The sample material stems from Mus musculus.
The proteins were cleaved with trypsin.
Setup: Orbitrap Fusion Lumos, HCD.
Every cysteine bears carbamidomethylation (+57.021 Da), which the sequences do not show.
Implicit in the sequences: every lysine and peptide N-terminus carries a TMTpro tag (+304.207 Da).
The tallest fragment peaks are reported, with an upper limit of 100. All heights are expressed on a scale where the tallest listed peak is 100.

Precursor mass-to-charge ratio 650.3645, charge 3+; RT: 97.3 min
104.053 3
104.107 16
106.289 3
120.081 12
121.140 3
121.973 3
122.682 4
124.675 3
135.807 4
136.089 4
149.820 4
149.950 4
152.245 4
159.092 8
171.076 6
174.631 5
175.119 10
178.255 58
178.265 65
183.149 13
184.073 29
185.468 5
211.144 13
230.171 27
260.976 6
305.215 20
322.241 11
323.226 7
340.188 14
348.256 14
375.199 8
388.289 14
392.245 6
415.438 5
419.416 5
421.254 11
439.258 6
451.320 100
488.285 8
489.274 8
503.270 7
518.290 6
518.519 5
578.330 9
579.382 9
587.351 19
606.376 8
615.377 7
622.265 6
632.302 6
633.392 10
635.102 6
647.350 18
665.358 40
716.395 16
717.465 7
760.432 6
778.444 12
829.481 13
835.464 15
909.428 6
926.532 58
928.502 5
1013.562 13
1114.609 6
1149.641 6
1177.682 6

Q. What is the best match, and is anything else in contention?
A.
1) SWSLGTSPLEVLAER (confident)

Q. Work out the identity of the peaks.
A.
y8	926.532
b3	665.358
whole tag	305.215
y5	587.351
b3-H2O	647.350
y6	716.395
b5	835.464
int. PLE	340.188
y7	829.481
y9	1013.562
b4	778.444
y1	175.119
b2	578.330
W immonium	159.092
y4	488.285
y3	375.199
b1	392.245
b4-H2O	760.432
int. PLEV	439.258
y10	1114.609

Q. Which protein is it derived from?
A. [F-actin]-monooxygenase MICAL3 (Mical3, Q8CJ19), residues 427 to 441.

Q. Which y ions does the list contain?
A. y1, y3, y4, y5, y6, y7, y8, y9 and y10.